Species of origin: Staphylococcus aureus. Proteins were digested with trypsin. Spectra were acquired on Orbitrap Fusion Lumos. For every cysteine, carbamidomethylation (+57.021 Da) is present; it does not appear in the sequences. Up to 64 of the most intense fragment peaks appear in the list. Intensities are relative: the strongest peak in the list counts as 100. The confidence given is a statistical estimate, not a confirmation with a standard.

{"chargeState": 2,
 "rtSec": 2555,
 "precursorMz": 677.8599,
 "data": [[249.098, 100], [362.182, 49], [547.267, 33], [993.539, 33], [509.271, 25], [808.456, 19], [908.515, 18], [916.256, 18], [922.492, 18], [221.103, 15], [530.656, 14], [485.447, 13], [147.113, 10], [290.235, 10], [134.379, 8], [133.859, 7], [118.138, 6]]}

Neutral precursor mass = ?
1353.705 Da, i.e. (m/z − 1.00728) × 2.

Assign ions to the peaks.
147.113,y1
509.271,y4
808.456,y7
922.492,y8
993.539,y9
249.098,b2
362.182,b3
547.267,b5
221.103,a2

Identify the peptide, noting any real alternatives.
[-17.0265]-QHIANLSVYAQK (prob. 99%)

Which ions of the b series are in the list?
b2, b3 and b5.

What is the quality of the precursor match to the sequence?
Theory gives m/z 677.8593; the error is then +0.8 ppm.